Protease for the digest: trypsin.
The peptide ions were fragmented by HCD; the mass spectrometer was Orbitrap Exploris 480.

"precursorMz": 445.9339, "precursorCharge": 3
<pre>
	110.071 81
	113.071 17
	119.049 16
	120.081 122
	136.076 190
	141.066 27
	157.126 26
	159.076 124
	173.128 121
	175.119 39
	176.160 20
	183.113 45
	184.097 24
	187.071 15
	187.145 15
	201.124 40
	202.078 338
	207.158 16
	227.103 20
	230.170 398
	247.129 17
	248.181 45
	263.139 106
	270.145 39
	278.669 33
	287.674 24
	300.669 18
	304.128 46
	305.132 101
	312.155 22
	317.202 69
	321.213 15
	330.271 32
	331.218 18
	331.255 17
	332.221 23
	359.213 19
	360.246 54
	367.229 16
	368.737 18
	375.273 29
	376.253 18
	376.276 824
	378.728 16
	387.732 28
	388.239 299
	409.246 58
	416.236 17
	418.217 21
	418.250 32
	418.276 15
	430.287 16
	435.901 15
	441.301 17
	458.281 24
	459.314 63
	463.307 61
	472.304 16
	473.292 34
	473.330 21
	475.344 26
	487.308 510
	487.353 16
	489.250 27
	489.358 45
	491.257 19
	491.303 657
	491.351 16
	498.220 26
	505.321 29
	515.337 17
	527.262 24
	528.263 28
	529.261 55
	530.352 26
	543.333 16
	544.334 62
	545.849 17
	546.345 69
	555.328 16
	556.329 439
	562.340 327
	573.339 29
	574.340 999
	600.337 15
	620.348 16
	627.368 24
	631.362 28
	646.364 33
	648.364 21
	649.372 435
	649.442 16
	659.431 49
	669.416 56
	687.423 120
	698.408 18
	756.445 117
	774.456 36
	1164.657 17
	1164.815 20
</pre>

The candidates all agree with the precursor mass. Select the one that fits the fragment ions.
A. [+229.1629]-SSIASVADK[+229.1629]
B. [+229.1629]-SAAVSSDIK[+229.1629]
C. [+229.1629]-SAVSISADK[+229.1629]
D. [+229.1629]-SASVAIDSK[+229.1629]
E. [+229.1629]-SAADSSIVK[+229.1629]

Final answer: C, [+229.1629]-SAVSISADK[+229.1629].

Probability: 99%
Assignments:
SA-H2O internal 141.07
SA internal 159.08
SI-CO internal 173.13
SI-H2O internal 183.11
AD internal 187.07
SI internal 201.12
whole tag 230.17
b1 317.20
a2 360.25
y1 376.28
b2 388.24
a3 459.31
y2-H2O 473.29
b3 487.31
y2 491.30
y3-H2O 544.33
a4 546.35
b4-H2O 556.33
y3 562.34
b4 574.34
y4-H2O 631.36
y4 649.37
a5 659.43
b5-H2O 669.42
b5 687.42
b6-H2O 756.45
b6 774.46